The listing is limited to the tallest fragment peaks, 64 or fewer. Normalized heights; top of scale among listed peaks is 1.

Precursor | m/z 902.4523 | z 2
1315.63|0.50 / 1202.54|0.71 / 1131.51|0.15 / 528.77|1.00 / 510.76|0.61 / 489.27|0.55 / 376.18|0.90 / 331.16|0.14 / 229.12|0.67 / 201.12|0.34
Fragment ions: 201.12 (a2); 229.12 (b2); 376.18 (b3); 489.27 (b4); 1131.51 (y10); 1202.54 (y11); 1315.63 (y12)
What it could be:
#1 DLFLIASNEHDLSMAK: 90%
Elemental formula: C79H126N20O26S | Calculated monoisotopic mass: 1802.8873 Da | Mass error: +1.5 ppm | Explained intensity: 69% | Bonds covered: 5 of 15 | Protein's organism: Xenopus laevis | Order taken from the database: D1-L2, S7-K16

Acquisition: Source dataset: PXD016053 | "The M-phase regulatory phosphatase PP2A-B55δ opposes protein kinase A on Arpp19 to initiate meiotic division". Species: Xenopus laevis. Digest: trypsin. Tandem mass spectra were obtained on Q Exactive Plus.